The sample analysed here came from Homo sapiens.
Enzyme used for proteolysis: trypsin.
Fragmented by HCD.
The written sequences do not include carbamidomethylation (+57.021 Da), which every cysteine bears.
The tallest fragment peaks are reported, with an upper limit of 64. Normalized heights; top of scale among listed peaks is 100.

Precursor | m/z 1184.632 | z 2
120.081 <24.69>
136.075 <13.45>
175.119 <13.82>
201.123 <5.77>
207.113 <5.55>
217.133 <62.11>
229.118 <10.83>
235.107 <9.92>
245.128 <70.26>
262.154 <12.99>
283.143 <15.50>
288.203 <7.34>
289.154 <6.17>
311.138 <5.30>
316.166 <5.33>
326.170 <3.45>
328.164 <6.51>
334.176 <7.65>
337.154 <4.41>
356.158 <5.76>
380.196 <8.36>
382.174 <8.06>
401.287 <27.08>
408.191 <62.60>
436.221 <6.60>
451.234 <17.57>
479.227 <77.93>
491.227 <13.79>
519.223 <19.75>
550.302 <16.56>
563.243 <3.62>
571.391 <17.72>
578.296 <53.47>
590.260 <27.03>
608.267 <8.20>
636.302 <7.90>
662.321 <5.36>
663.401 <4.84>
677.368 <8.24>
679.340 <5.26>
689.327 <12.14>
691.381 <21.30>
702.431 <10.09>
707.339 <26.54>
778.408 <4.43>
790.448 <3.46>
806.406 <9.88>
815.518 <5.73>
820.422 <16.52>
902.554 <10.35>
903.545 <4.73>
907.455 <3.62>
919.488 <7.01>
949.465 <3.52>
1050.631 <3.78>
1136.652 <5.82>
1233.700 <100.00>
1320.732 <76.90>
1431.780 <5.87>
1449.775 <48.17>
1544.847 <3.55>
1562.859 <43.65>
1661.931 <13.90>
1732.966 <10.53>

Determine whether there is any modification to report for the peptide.
No, nothing to report.

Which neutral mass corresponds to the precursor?
Result 2367.249 Da; calc: (m/z − 1.00728) × 2.

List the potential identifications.
VEPFYAVLESPSFSLMGILLR (99%)

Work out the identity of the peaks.
- 1233.700: y11
- 479.227: PFYA internal
- 1320.732: y12
- 245.128: PF internal
- 408.191: PFY internal
- 217.133: PF-28 internal
- 578.296: PFYAV internal
- 1449.775: y13
- 1562.859: y14
- 401.287: y3
- 707.339: b6
- 120.081: imm(F)
- 691.381: PFYAVL internal
- 571.391: y5
- 283.143: FY-28 internal
- 1661.931: y15
- 175.119: y1
- 136.075: imm(Y)
- 689.327: b6-18
- 229.118: b2
- 1732.966: y16
- 902.554: y8
- 702.431: y6
- 235.107: YA internal
- 806.406: b7
- 382.174: FYA internal
- 636.302: b5
- 334.176: YAV internal
- 288.203: y2
- 919.488: b8
- 1136.652: y10
- 201.123: a2
- 815.518: y7
- 207.113: YA-28 internal
- 311.138: FY internal
- 679.340: a6
- 778.408: a7
- 1544.847: y14-18
- 326.170: b3

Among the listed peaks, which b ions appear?
b2, b3, b5, b6, b7 and b8.

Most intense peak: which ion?
The peak at m/z 1233.700 is assigned to y11, which represents the last 11 residues (PSFSLMGILLR), charge 1+.

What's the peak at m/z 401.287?
At m/z 401.287: y3, corresponding to the last 3 residues (LLR), charge 1+.